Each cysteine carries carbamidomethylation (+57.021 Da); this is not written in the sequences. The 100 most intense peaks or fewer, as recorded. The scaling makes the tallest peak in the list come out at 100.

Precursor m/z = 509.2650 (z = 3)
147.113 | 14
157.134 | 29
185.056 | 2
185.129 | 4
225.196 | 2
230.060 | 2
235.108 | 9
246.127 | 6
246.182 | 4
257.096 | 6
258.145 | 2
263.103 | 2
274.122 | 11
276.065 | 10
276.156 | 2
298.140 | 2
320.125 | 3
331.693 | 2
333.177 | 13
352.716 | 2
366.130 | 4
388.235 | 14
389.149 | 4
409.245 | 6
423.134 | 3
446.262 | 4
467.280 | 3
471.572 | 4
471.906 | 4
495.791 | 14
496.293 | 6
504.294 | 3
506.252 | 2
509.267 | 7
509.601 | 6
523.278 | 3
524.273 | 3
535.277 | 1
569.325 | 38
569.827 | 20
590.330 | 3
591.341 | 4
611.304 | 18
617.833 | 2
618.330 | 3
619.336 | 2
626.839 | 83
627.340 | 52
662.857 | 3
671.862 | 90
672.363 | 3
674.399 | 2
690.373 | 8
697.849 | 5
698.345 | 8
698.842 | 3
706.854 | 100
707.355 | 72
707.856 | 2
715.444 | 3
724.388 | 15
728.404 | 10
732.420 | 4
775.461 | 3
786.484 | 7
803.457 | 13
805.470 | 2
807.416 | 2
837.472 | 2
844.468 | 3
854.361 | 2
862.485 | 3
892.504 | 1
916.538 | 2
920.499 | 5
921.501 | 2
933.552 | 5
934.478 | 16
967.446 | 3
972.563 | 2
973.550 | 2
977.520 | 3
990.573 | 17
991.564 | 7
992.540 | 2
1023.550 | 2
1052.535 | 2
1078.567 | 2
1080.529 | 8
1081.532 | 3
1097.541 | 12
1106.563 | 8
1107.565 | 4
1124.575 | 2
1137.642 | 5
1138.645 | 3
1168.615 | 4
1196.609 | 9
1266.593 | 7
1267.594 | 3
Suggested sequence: LCDFGFARIIGEK (confidence 0.99)
Modified residues: only the fixed ones | Calculated monoisotopic mass: 1524.7759 Da | Precursor error: -1.8 ppm | Matched intensity: 60% | Bonds covered: 12 of 12 | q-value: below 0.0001 | Precursor neutral mass: 1524.773 Da | Order not shown by the fragments: none
Peak annotations:
y1+: 147.113
int DF-CO: 235.108
a2+: 246.127
y2-H2O+: 258.145
int DF: 263.103
b2+: 274.122
int CD: 276.065
y2+: 276.156
int DFG: 320.125
y3+: 333.177
b3+: 389.149
int CDF: 423.134
y4+: 446.262
y8++: 467.280
y12+++: 471.572
y12+++ iso1: 471.906
y9++: 495.791
y9++ iso1: 496.293
p+++: 509.267
p+++ iso1: 509.601
y10++: 569.325
y10++ iso1: 569.827
y11-H2O++: 617.833
y11-NH3++: 618.330
y11++: 626.839
y11++ iso1: 627.340
y12-H2O++: 697.849
y12-NH3++: 698.345
y12-NH3++ iso1: 698.842
y12++: 706.854
y12++ iso1: 707.355
y12++ iso2: 707.856
y6+: 715.444
y7+: 786.484
y8+: 933.552
b8+: 967.446
y9-H2O+: 972.563
y9-NH3+: 973.550
y9+: 990.573
a9+: 1052.535
b9+: 1080.529
b9+ iso1: 1081.532
y10+: 1137.642
y10+ iso1: 1138.645
Further peaks fit a co-eluting peptide: AIYRWLLSDYVK/3 at m/z 509.62, with b2+ 185.129, y2+ 246.182, y3+ 409.245, b4+ 504.294, y4+ 524.273, y5+ 611.304, b5+ 690.373, y6+ 724.388, b6+ 803.457, y7+ 837.472, b7+ 916.538, y8+ 1023.550

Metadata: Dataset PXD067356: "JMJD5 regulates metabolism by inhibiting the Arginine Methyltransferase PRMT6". Organisms in this study: Homo sapiens and Mus musculus. The sample was digested using trypsin. Instrument used: Orbitrap Fusion Lumos. Fragmentation used: HCD.